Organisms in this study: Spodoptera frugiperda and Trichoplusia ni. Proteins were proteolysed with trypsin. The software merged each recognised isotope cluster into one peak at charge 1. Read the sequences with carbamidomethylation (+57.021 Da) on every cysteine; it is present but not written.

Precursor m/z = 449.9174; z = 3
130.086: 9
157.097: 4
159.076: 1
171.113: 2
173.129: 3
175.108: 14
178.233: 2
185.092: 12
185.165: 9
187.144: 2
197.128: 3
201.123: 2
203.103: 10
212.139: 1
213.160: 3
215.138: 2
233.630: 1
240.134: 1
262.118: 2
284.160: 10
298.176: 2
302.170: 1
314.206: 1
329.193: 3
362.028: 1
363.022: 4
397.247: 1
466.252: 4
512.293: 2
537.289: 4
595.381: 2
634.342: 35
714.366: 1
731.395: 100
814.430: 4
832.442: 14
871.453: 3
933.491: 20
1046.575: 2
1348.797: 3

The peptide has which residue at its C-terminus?
R = arginine.

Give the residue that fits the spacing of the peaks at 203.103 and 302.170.
It works out to 99.067, which fits valine (V) (residue mass 99.068).

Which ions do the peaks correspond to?
329.193 → y3 +GPR
466.252 → y4 +H
233.630 → y4++
537.289 → y5 +A
634.342 → y6 +P
731.395 → y7 +P
832.442 → y8 +T
933.491 → y9 +T
1046.575 → y10 +I
203.103 → b2 +TT
302.170 → b3 +V
714.366 → y7-NH3
814.430 → y8-H2O
185.092 → b2-H2O
284.160 → b3-H2O
397.247 → b4-H2O
175.108 → a2
173.129 → int TV-CO
185.165 → int VI-CO
187.144 → int IT-CO
197.128 → int IT-H2O
201.123 → int TV
213.160 → int VI
215.138 → int IT
314.206 → int TVI

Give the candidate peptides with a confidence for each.
1. TTVITTPPAHGPR | confident

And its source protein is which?
Lipopolysaccharide-induced tumor necrosis factor-alpha factor homolog (LOC113492649, A0A7E5VCL4, Trichoplusia ni), residues 48 to 60.

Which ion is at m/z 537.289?
The m/z 537.289 peak is y5, meaning the last 5 residues (AHGPR), charge 1+.

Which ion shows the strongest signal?
m/z 731.395 corresponds to y7, i.e. the last 7 residues (PPAHGPR), charge 1+.

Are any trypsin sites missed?
Count: 0.